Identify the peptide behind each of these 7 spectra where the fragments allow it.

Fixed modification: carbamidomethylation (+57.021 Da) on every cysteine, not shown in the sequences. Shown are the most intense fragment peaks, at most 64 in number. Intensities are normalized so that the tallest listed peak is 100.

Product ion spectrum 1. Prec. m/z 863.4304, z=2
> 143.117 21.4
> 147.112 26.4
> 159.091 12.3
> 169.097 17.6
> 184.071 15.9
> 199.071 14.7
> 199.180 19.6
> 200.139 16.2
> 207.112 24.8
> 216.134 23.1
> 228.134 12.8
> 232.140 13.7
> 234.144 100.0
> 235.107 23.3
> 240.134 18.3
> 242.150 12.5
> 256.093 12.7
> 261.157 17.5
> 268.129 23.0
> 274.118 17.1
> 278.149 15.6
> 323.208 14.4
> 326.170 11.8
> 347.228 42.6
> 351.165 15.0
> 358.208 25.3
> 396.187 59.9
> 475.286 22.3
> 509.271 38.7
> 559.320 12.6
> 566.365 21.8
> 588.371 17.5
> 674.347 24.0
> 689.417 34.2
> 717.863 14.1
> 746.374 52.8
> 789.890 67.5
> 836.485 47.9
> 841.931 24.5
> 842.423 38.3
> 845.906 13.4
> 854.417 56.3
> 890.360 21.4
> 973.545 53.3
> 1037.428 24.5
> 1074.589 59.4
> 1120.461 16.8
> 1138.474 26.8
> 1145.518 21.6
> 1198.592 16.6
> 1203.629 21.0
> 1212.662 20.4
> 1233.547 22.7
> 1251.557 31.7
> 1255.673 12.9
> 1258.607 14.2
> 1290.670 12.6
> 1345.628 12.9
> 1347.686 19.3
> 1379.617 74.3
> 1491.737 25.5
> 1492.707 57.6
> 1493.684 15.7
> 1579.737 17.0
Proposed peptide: not identified

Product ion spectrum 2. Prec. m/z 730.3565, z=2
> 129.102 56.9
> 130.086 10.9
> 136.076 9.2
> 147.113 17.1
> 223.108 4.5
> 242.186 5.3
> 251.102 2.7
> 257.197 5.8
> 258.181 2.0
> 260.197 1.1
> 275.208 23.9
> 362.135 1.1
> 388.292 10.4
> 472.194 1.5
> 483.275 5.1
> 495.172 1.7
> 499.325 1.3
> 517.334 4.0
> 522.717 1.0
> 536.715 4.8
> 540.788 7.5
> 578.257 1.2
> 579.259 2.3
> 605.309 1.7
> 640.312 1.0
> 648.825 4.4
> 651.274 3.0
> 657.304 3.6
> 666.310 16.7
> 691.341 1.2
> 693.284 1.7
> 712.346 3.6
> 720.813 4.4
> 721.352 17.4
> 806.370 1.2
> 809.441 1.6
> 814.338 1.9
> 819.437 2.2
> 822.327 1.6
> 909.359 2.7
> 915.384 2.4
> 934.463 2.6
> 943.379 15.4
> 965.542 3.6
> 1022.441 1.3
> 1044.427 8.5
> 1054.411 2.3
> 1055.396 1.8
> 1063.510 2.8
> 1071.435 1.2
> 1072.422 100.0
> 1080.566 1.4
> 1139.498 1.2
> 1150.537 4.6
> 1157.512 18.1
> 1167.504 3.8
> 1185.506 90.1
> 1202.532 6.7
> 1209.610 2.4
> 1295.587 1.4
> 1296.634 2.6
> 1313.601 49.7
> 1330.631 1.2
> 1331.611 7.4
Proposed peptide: QLT(+79.97)EEN(+0.98)IYLKK (confidence 40%) or Q(+0.98)LT(+79.97)EENIYLKK (confidence 30%) or QLTEEN(+0.98)IY(+79.97)LKK (confidence 20%)
The site of the modification is ambiguous.
Peaks accounted for, assuming the first: 129.102 (y1-H2O) | 130.086 (y1-NH3) | 136.076 (imm Y) | 147.113 (y1) | 242.186 (int LK) | 257.197 (y2-H2O) | 258.181 (y2-NH3) | 275.208 (y2) | 388.292 (y3) | 657.304 (b10^2) | 721.352 (parent-H2O^2) | 909.359 (b7) | 1044.427 (a8) | 1054.411 (b8-H2O) | 1055.396 (b8-NH3) | 1072.422 (b8) | 1157.512 (a9) | 1167.504 (b9-H2O) | 1185.506 (b9) | 1295.587 (b10-H2O) | 1313.601 (b10)

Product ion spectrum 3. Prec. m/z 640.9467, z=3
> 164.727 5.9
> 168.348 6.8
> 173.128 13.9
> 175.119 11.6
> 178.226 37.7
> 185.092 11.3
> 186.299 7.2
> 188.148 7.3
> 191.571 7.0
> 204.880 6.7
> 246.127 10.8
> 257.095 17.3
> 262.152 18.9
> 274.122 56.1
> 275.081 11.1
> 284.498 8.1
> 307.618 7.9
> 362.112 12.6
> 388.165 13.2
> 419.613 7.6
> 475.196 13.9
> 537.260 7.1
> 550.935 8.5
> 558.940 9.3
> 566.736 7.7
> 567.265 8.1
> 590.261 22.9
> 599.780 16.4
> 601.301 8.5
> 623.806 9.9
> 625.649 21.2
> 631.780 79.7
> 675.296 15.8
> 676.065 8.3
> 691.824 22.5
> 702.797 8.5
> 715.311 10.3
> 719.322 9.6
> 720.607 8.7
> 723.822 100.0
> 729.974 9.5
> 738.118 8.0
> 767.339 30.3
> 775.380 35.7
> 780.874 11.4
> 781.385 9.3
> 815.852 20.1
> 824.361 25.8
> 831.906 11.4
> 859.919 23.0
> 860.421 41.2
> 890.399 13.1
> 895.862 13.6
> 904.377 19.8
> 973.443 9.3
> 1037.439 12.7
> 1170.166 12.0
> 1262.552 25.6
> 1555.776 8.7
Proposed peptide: none found

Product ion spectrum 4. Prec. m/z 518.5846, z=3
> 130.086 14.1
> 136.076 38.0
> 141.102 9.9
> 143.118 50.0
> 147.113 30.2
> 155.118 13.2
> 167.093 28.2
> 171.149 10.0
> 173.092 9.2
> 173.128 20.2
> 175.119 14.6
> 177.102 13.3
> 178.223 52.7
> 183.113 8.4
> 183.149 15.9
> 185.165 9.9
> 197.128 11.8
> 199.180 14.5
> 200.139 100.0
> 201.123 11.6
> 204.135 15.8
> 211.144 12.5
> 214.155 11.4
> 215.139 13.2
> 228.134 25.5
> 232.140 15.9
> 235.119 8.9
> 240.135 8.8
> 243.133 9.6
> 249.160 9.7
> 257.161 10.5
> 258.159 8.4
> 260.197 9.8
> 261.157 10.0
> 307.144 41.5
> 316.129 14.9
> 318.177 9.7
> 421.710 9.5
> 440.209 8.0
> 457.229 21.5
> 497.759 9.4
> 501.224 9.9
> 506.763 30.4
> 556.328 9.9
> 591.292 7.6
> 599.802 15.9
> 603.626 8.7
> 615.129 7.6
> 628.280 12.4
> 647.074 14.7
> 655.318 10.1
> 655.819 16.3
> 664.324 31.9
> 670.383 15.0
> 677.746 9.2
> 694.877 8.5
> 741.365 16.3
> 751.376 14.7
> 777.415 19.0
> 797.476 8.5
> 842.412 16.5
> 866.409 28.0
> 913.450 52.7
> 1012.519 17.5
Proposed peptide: none found

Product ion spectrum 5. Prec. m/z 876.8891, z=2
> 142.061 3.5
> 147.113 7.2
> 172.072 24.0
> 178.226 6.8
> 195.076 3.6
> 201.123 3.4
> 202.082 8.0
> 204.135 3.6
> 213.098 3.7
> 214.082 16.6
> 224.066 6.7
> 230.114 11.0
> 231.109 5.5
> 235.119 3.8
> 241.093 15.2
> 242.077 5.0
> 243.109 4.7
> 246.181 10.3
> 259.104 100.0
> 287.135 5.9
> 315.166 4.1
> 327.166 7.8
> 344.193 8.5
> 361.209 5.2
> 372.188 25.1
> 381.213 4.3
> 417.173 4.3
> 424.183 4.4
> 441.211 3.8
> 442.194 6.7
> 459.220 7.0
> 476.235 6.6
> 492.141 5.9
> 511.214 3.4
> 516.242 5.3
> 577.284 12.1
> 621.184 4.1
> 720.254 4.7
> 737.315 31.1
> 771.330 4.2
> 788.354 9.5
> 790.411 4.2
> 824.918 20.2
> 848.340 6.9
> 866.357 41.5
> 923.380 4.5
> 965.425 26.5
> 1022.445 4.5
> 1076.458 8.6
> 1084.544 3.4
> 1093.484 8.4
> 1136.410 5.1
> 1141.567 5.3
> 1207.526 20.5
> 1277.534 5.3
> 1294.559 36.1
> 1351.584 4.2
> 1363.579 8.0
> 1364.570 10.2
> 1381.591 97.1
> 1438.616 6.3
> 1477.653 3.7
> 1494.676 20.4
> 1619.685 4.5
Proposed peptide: none found

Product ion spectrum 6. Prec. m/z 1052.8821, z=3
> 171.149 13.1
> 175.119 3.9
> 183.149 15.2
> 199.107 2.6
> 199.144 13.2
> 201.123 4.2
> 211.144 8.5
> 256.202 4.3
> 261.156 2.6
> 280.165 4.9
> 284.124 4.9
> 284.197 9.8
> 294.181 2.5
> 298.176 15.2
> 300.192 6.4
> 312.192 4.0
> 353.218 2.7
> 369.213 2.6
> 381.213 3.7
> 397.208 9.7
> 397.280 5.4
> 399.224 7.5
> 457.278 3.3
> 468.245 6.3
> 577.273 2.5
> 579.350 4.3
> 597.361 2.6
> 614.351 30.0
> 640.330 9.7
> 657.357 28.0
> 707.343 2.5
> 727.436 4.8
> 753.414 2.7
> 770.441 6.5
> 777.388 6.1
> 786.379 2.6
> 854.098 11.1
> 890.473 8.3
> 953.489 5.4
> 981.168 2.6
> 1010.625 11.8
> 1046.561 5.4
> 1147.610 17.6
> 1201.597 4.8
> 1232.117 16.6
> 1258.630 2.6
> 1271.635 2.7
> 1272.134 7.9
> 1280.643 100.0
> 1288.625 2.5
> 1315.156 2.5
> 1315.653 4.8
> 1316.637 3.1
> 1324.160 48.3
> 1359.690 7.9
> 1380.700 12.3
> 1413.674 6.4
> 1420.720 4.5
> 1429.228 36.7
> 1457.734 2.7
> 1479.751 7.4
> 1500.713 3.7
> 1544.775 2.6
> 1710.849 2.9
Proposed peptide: unassigned

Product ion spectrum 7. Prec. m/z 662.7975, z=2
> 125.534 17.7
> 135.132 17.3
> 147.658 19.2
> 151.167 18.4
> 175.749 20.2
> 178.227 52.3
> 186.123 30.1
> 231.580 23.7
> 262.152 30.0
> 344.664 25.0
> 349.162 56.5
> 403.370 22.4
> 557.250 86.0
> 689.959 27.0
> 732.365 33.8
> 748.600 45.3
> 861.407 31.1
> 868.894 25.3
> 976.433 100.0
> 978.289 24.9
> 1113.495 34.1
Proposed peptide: no peptide assigned

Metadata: The biological source of the sample is Plasmodium berghei anka.